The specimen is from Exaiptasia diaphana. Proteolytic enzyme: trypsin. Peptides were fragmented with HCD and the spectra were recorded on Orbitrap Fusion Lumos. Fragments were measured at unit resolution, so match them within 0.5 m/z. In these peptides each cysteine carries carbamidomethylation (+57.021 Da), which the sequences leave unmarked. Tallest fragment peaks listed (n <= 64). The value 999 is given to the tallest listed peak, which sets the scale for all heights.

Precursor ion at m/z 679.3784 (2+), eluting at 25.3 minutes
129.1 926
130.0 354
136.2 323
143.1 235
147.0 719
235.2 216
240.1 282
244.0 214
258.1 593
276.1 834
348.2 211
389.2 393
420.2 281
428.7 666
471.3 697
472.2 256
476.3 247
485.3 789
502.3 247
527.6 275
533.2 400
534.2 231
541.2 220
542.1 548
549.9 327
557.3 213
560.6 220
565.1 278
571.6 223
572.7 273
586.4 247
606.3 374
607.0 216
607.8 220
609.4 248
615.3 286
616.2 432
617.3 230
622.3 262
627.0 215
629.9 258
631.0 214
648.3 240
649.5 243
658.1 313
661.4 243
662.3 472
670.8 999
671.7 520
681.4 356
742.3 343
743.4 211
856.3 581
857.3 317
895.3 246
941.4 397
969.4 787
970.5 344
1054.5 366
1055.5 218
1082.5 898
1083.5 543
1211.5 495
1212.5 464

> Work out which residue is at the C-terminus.
Lysine (K)

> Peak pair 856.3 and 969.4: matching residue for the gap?
That is a gap of 113.1, so it matches leucine or isoleucine (L/I) (residue mass 113.1).

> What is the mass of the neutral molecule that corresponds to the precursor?
By the relation M = (m/z − 1.00728) × 2, M is 1356.742 Da.

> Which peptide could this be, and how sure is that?
  KRADAAENLLEK [99%]

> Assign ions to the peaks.
m/z 129.1: y1-H2O
m/z 147.0: y1
m/z 276.1: y2
m/z 389.2: y3
m/z 428.7: b8++
m/z 471.3: b4
m/z 472.2: b4 iso1
m/z 485.3: b9++
m/z 502.3: y4
m/z 542.1: b5
m/z 606.3: b11++ or y11-H2O++
m/z 615.3: y11++
m/z 616.2: y5
m/z 617.3: y5 iso1
m/z 742.3: b7
m/z 743.4: b7 iso1
m/z 856.3: b8
m/z 857.3: b8 iso1
m/z 969.4: b9
m/z 970.5: b9 iso1
m/z 1082.5: b10
m/z 1083.5: b10 iso1
m/z 1211.5: b11
m/z 1212.5: b11 iso1

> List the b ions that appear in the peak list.
b4, b5, b7, b8, b9, b10 and b11.

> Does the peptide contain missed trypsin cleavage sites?
2 missed: after K1 and R2.